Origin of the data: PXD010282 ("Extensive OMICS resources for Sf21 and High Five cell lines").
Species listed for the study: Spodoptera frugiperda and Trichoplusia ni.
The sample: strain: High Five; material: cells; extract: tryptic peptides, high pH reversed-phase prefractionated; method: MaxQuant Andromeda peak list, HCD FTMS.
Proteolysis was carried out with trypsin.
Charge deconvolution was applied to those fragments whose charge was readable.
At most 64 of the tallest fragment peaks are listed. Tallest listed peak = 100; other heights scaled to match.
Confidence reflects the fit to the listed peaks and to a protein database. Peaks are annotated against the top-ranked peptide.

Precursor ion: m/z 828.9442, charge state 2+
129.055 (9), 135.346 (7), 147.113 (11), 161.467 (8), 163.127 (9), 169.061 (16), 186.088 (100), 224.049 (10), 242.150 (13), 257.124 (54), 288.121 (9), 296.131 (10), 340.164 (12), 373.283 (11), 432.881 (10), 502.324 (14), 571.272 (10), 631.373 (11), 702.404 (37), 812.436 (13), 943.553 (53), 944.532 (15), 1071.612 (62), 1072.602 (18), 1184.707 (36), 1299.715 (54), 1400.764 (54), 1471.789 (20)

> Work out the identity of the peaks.
  147.11 y1
  169.06 b2-NH3
  186.09 b2
  242.15 internal-IQ
  257.12 b3
  288.12 internal-ATD
  340.16 b4-H2O
  373.28 y3
  502.32 y4
  631.37 y5
  702.40 y6
  812.44 y7-H2O
  943.55 y8
  1071.61 y9
  1184.71 y10
  1299.72 y11
  1400.76 y12
  1471.79 y13

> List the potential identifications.
GQATDIQIQAEEILK
Estimated probability: 99%

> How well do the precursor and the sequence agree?
Calculation gives m/z 828.9438, hence an error of +0.5 ppm.

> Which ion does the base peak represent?
The ion b2 gives the peak at m/z 186.088; it corresponds to the first 2 residues (GQ), charge 1+.

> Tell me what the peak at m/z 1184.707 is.
Peak m/z 1184.707 -> y10: the last 10 residues (IQIQAEEILK), charge 1+.